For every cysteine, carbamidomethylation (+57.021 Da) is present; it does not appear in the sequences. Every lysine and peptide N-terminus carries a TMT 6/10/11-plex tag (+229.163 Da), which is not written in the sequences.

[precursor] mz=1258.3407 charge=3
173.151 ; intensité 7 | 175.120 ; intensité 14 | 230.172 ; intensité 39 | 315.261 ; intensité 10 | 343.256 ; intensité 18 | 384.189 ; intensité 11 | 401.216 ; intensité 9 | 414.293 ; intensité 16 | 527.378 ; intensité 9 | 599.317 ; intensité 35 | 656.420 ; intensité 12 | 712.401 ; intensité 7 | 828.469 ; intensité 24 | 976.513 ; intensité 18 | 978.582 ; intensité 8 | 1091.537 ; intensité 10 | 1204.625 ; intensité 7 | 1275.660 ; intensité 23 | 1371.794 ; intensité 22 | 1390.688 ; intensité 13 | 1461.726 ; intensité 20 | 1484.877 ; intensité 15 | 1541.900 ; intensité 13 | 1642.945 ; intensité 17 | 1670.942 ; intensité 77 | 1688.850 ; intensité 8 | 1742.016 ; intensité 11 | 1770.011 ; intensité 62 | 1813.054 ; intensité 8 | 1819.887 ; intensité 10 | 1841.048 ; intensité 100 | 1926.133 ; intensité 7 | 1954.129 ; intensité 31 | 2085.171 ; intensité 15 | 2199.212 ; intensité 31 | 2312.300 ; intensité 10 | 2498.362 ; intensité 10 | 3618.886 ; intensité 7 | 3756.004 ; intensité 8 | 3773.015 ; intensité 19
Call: LALEGDKGELGEVAIMNLADALDTYIPTPER (prob. 99%)
PTMs: only the fixed ones
Chemical formula: C161[13C]8H276N38[15N]2O54S
Calculated monoisotopic mass: 3772.0010 Da
Precursor mass error: -0.2 ppm
Protein: Elongation factor Tu (tuf1, Q0K5Z9)
Location: 177-207
Precursor neutral mass: 3772.000 Da
Order taken from the database: G5-D6, K7-E9, T24-Y25, P27-T28, P29-E30
Marked peaks: [(175.120, "y1"), (230.172, "whole tag"), (315.261, "a1"), (343.256, "b1"), (384.189, "y3-NH3"), (401.216, "y3"), (414.293, "b2"), (527.378, "b3"), (599.317, "y5"), (656.420, "b4"), (712.401, "y6"), (828.469, "b6"), (976.513, "y8"), (1091.537, "y9"), (1204.625, "y10"), (1275.660, "y11"), (1371.794, "b9"), (1390.688, "y12"), (1461.726, "y13"), (1484.877, "b10"), (1541.900, "b11"), (1642.945, "a12"), (1670.942, "b12"), (1688.850, "y15"), (1742.016, "a13"), (1770.011, "b13"), (1813.054, "a14"), (1819.887, "y16"), (1841.048, "b14"), (1926.133, "a15"), (1954.129, "b15"), (2085.171, "b16"), (2199.212, "b17"), (2312.300, "b18"), (2498.362, "b20"), (3773.015, "prec")]

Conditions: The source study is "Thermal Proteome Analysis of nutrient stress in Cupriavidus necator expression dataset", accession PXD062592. Sample species: Cupriavidus necator H16. The sample: strain: H16; material: cells. Peptides were produced with trypsin as the protease. Run on Q Exactive. Multiply charged fragments may be listed at their singly charged m/z, since the data were charge-deconvoluted.